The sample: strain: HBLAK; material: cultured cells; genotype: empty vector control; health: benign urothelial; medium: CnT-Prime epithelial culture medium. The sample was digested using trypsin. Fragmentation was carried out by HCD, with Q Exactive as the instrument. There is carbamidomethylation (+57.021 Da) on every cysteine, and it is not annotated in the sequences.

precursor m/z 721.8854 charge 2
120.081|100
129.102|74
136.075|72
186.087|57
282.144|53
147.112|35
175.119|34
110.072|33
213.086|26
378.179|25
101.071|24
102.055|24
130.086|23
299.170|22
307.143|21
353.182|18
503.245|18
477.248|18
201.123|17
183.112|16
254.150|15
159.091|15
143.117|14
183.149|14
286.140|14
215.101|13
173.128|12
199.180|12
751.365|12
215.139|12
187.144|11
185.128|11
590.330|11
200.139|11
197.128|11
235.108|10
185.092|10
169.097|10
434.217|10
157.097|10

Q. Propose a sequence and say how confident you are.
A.
#1 [Gln->pyro-Glu]-QVAASTAQLLVACK: 99%

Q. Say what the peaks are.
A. 147.112 -> y_1 | 307.143 -> y_2 | 378.179 -> y_3 | 477.248 -> y_4 | 590.330 -> y_5 | 282.144 -> b_3 | 353.182 -> b_4 | 129.102 -> y_1-H2O | 130.086 -> y_1-NH3 | 183.112 -> a_2 | 254.150 -> a_3 | 101.071 -> immonium Q

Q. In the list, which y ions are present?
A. y1, y2, y3, y4 and y5.